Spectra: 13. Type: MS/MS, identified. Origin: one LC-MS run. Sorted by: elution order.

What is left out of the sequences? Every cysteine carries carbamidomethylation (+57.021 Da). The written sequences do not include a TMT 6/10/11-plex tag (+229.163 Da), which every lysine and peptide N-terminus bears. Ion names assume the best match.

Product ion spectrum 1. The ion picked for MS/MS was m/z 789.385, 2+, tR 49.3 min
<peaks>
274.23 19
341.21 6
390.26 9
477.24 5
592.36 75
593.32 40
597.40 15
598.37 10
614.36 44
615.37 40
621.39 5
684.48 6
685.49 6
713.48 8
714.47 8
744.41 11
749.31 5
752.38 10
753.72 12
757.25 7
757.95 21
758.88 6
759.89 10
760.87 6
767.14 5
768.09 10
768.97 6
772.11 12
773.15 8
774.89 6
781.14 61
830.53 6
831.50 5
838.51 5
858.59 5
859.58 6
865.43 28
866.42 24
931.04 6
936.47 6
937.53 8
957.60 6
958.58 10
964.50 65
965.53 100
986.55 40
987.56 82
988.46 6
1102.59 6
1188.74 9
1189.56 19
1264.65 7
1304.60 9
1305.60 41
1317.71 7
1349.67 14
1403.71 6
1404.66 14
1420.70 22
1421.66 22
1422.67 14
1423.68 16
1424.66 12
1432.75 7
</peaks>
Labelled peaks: y2 at 274.23, y5 at 614.36, y6 at 713.48, y8 at 986.55, y10 at 1188.74, b1 at 390.26, b2 at 477.24, b3 at 592.36, b4 at 752.38, b5 at 865.43, b6 at 964.50, b9 at 1304.60, b10 at 1403.71, y5-NH3 at 597.40, a6 at 936.47
Proposed peptides:
* CSDCLVPNEVR | near certain

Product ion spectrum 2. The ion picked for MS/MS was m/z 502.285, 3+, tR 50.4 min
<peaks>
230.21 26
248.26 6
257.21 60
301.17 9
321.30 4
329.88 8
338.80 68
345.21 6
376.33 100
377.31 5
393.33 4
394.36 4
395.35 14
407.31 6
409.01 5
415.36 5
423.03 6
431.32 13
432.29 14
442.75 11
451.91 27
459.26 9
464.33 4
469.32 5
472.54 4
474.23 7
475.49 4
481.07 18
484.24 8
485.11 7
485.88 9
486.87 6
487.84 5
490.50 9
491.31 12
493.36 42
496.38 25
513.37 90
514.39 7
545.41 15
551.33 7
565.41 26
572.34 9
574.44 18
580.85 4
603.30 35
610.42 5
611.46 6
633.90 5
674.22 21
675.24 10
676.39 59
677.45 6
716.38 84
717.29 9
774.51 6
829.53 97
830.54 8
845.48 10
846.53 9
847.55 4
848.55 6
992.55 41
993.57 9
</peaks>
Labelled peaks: y1 at 376.33, y2 at 513.37, y2^2 at 257.21, y3 at 676.39, y4^2 at 395.35, y5^2 at 451.91, y7^2 at 580.85, b1 at 345.21, b2 at 474.23, b3 at 603.30, b4 at 716.38, b5 at 829.53, b5^2 at 415.36, b6 at 992.55, b7^2 at 565.41, y1 M+1 at 377.31, y2 M+1 at 514.39, y3 M+1 at 677.45, b4 M+1 at 717.29, b5 M+1 at 830.54, b6 M+1 at 993.57
Proposed peptides:
* DEELIYHK | near certain

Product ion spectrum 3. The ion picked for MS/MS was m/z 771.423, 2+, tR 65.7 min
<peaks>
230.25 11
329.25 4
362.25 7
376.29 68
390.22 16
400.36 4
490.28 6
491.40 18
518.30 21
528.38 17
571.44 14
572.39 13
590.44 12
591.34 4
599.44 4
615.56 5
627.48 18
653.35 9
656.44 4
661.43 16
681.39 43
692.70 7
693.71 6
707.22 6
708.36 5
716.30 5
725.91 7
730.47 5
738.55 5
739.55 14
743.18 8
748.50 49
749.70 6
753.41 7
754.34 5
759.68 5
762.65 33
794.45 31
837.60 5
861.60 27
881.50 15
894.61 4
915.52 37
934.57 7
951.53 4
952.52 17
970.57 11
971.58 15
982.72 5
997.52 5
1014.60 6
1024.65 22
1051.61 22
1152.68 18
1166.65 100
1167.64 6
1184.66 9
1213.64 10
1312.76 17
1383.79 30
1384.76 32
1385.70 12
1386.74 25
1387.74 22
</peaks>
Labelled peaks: y1 at 376.29, y2 at 491.40, y3 at 590.44, y4 at 661.43, y5 at 748.50, y6 at 861.60, y7 at 1024.65, y8 at 1152.68, b1 at 390.22, b2 at 518.30, b3 at 681.39, b4 at 794.45, b5 at 881.50, b6 at 952.52, b7 at 1051.61, b8 at 1166.65, y5-H2O at 730.47, b6-H2O at 934.57, a1 at 362.25, a2 at 490.28, a3 at 653.35, prec-H2O^2 at 762.65, y3 M+1 at 591.34, y5 M+1 at 749.70, b8 M+1 at 1167.64
Proposed peptides:
* CQYISAVDK | near certain

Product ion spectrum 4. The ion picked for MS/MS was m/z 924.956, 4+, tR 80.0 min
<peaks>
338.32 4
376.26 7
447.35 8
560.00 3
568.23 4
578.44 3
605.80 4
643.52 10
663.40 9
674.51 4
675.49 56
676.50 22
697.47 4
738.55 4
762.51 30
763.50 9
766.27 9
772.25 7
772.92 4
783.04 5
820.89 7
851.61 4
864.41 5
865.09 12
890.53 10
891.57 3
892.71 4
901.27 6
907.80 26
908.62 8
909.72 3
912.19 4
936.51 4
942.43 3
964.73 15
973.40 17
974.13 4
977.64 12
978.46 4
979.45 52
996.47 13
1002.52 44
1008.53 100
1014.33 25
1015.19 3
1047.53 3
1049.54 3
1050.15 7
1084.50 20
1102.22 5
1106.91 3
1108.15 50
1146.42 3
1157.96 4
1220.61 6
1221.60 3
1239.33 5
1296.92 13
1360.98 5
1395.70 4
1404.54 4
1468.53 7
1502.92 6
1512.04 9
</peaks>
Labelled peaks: y2 at 447.35, y3 at 578.44, y4 at 675.49, y4^2 at 338.32, y5 at 762.51, y6 at 890.53, y7 at 977.64, y9 at 1220.61, b8^2 at 560.00, b13^2 at 851.61, b15^2 at 964.73, b15^3 at 643.52, b16^2 at 1014.33, b17^2 at 1049.54, b20^2 at 1239.33, b21^2 at 1296.92, b21^3 at 865.09, b24^3 at 979.45, b25^2 at 1512.04, b25^3 at 1008.53, b27^3 at 1084.50, b28^3 at 1108.15, b22^3 or b14^2 at 907.80, y4 M+1 at 676.50, y5 M+1 at 763.50, y6 M+1 at 891.57, y7 M+1 at 978.46, y9 M+1 at 1221.60
Proposed peptides:
* SSTHPQHNPNENEILVADTYDQSQSPMAK | near certain

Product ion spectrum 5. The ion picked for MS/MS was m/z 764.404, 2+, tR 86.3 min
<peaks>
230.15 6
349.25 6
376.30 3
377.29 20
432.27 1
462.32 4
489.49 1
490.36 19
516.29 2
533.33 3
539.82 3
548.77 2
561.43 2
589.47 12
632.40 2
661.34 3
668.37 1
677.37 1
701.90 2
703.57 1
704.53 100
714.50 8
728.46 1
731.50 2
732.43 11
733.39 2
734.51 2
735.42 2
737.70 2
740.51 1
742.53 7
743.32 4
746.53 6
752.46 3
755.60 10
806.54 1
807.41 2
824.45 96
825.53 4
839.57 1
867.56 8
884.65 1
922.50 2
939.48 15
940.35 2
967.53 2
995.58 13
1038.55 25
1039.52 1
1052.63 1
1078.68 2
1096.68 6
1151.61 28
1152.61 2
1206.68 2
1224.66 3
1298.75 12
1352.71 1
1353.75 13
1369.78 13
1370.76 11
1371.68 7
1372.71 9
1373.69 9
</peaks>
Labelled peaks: y3 at 432.27, y4 at 533.33, y5 at 661.34, y6 at 824.45, y7 at 939.48, y8 at 1038.55, y9 at 1151.61, b1 at 377.29, b2 at 490.36, b3 at 589.47, b4 at 704.53, b5 at 867.56, b6 at 995.58, b7 at 1096.68, b8 at 1224.66, b9 at 1353.75, y6-NH3 at 807.41, b7-H2O at 1078.68, b8-H2O at 1206.68, a1 at 349.25, a2 at 462.32, a3 at 561.43, prec-H2O^2 at 755.60, y6 M+1 at 825.53, y7 M+1 at 940.35, y8 M+1 at 1039.52, y9 M+1 at 1152.61
Proposed peptides:
* FIVDYQTQER | near certain

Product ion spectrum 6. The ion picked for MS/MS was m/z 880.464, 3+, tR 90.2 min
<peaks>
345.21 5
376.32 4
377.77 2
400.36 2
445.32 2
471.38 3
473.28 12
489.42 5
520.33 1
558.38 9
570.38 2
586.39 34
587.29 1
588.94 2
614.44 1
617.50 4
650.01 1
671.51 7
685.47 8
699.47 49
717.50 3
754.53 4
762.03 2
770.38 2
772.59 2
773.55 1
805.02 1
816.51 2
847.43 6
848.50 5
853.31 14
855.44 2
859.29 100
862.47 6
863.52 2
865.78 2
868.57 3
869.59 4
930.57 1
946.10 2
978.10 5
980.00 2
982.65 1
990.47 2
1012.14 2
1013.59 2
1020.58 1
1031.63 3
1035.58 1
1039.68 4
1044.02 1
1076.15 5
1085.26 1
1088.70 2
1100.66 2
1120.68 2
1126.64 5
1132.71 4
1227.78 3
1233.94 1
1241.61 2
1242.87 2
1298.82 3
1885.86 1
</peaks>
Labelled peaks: y1 at 376.32, y2 at 489.42, y3 at 617.50, y4^2 at 377.77, y5 at 869.59, y6 at 982.65, y7 at 1039.68, y8 at 1126.64, y9 at 1227.78, y10 at 1298.82, y16^2 at 978.10, b2 at 400.36, b4 at 570.38, b5 at 685.47, b8 at 930.57, b9 at 1031.63, b11^2 at 671.51, b18^2 at 1012.14, b20^2 at 1132.71, b9-H2O at 1013.59, b10-H2O^2 at 588.94
Proposed peptides:
* AVAVDSTGTYM[Oxidation]ATSGLDHQLK | near certain

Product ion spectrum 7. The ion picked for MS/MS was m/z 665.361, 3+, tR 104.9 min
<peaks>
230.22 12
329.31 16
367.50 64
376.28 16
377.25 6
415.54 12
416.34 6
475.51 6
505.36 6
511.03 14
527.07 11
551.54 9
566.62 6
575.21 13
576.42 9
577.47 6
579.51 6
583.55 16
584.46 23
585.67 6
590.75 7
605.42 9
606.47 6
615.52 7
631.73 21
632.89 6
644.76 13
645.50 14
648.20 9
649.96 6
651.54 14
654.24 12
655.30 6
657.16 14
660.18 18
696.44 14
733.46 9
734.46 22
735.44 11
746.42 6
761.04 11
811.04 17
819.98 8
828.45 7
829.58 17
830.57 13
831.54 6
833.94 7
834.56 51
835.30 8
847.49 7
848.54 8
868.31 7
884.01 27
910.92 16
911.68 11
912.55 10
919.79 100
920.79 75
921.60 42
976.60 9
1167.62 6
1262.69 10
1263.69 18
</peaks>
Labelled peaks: y1 at 376.28, y5 at 829.58, y5^2 at 415.54, y8 at 1167.62, y8^2 at 584.46, b8^2 at 583.55, b9 at 1262.69, b9^2 at 631.73, b7^2 or y7-H2O^2 at 527.07
Proposed peptides:
* YSAEM[Oxidation]PQLPQDLK | very likely

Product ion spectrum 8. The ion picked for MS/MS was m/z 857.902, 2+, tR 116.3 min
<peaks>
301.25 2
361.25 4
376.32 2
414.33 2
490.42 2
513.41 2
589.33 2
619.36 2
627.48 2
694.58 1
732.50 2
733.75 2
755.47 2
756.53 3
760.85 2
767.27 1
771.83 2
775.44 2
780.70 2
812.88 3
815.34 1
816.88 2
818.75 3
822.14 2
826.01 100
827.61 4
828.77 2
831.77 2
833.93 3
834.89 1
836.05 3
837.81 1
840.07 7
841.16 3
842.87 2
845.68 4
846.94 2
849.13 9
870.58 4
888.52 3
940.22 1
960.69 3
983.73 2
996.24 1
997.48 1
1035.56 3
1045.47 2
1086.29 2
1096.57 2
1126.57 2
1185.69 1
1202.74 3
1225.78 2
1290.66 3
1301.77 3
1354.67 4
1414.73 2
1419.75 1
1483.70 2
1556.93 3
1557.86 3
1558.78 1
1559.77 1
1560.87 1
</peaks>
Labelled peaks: y3 at 361.25, y7^2 at 414.33, b3 at 589.33, b4 at 775.44, b5 at 888.52, b6 at 1035.56, b9 at 1354.67, b10 at 1483.70, b5-H2O at 870.58, prec-H2O^2 at 849.13
Proposed peptides:
* ETEWLFGM[Oxidation]DEGR | very likely

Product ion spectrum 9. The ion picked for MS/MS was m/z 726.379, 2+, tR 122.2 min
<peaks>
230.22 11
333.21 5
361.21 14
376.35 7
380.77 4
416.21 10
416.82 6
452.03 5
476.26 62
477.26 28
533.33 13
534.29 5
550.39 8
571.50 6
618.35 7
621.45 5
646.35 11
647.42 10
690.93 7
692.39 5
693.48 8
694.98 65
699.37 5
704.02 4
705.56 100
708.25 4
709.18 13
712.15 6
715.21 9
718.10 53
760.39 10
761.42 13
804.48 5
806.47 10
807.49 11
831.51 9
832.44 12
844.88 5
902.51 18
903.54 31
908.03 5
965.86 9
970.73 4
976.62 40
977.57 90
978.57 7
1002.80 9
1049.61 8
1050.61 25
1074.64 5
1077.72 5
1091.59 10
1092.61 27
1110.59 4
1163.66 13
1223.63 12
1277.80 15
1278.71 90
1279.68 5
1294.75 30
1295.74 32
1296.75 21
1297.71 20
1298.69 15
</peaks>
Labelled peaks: y4 at 550.39, y5 at 621.45, y6 at 692.39, y7 at 806.47, y9 at 976.62, y10 at 1091.59, b1 at 361.21, b2 at 476.26, b3 at 533.33, b4 at 646.35, b5 at 760.39, b6 at 831.51, b7 at 902.51, b8 at 1049.61, b10 at 1277.80, y10-NH3 at 1074.64, a1 at 333.21, a4 at 618.35, b3 M+1 at 534.29
Proposed peptides:
* MDGINAAFLDR | near certain

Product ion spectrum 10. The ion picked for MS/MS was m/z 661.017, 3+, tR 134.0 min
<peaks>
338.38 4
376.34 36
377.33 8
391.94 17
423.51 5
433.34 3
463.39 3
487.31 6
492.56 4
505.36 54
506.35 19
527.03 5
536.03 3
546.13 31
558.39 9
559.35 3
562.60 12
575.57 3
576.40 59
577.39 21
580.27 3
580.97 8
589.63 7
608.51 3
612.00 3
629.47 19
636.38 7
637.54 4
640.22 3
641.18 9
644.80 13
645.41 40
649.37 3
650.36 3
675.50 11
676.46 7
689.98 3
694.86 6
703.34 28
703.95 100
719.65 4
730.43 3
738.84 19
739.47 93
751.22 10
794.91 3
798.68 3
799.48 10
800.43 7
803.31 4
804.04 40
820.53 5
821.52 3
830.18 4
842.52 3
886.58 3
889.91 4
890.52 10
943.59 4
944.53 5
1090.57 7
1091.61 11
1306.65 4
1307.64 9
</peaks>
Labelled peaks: y1 at 376.34, y2 at 505.36, y3 at 576.40, y4 at 675.50, y4^2 at 338.38, b4 at 636.38, b5 at 799.48, b6 at 886.58, b7 at 943.59, b8 at 1090.57, b8^2 at 546.13, b10 at 1306.65, b11^2 at 703.34, b12^2 at 738.84, y2-H2O at 487.31, y3-H2O at 558.39, b7-H2O^2 at 463.39, b10-H2O^2 at 644.80, y1 M+1 at 377.33, y2 M+1 at 506.35, y3 M+1 at 577.39
Proposed peptides:
* TTGFYSGFSEVAEK | near certain

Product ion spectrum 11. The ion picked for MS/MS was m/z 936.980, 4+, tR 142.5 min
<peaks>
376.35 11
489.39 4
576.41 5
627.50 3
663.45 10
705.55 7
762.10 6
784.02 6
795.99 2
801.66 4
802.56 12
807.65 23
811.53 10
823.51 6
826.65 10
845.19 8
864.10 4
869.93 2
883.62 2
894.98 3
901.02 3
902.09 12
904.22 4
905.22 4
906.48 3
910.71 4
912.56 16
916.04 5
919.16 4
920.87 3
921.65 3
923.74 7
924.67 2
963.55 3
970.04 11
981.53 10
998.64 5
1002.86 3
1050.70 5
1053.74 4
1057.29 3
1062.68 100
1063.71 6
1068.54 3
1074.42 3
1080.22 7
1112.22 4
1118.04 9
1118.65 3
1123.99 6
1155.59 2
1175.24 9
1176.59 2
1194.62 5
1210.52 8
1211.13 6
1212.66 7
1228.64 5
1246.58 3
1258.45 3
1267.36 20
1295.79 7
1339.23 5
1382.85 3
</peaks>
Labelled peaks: y1 at 376.35, y2 at 489.39, y3 at 576.41, y4 at 663.45, y5 at 823.51, y7 at 981.53, y8 at 1068.54, y9 at 1155.59, y10 at 1212.66, y14^2 at 811.53, y16^2 at 904.22, y20^2 at 1112.22, y23^2 at 1246.58, b13^2 at 826.65, b16^2 at 970.04, b17^2 at 998.64, b18^2 at 1062.68, b20^2 at 1175.24, b21^2 at 1210.52, b22^2 at 1267.36, b23^2 at 1295.79, b24^2 at 1339.23, b25^2 at 1382.85, y7-H2O at 963.55, y10-H2O at 1194.62
Proposed peptides:
* VMSNLVEHNGVLESEAGQPQALGSSGTCSSLK | near certain

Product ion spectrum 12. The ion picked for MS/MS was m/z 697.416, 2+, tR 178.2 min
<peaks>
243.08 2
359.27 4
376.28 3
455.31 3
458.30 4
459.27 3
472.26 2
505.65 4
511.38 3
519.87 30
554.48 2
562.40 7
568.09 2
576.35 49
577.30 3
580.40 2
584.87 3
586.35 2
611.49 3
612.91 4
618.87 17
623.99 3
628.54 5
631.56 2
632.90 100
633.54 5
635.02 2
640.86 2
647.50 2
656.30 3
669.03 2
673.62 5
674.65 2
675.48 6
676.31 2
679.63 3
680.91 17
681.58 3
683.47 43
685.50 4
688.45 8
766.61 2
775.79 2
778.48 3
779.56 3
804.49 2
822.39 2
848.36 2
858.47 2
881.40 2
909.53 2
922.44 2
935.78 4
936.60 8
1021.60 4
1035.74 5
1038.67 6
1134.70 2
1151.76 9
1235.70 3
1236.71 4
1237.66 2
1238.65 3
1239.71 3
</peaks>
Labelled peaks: y1 at 376.28, y5 at 922.44, y6 at 1035.74, b2 at 472.26, prec-H2O^2 at 688.45
Proposed peptides:
* EIFRNEK | very likely

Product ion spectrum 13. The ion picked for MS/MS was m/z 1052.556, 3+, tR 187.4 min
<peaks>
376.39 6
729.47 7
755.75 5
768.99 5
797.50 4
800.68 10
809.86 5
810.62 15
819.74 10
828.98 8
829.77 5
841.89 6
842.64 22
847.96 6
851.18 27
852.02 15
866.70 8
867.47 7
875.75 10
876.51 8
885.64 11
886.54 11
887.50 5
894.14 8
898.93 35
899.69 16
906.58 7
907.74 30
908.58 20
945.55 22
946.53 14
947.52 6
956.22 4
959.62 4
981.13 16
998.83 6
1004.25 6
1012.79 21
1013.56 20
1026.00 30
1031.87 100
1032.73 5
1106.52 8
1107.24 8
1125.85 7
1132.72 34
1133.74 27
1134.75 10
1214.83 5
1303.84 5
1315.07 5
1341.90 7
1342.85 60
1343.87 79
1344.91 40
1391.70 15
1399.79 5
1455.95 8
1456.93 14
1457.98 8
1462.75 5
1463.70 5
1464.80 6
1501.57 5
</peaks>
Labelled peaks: y1 at 376.39, y6 at 906.58, y8 at 1132.72, y10 at 1342.85, y11 at 1455.95, b5 at 729.47, b7 at 945.55, b11 at 1462.75, b12^2 at 800.68, b13^2 at 851.18, b14^2 at 907.74, b15^2 at 956.22, b16^2 at 1012.79, b18^2 at 1125.85, b14-H2O^2 or b14-NH3^2 at 898.93, b7 M+1 at 946.53, y8 M+1 at 1133.74, b11 M+1 at 1463.70
Proposed peptides:
* EGLAESEPM[Oxidation]ICHTLPLPEGFQVVK | very likely

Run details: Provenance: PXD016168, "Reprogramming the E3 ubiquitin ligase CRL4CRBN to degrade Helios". Organism of origin: Homo sapiens. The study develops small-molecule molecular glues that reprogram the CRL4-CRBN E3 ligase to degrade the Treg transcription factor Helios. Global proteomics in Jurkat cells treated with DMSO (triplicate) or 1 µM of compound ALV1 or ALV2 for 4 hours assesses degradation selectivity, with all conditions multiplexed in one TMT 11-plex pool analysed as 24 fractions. The sample: run type: fraction series; strain: Jurkat; material: cells; health: T-cell acute lymphoblastic leukemia cell line; time: 4 hours; tmt channels: vehicle (DMSO) x3, ALV1 1 µM, ALV2 1 µM; fraction: 24. The peptides result from digestion with trypsin. Instrument and fragmentation method: Orbitrap Fusion Lumos, CID. MS2 resolution: low (0.5 m/z tolerance).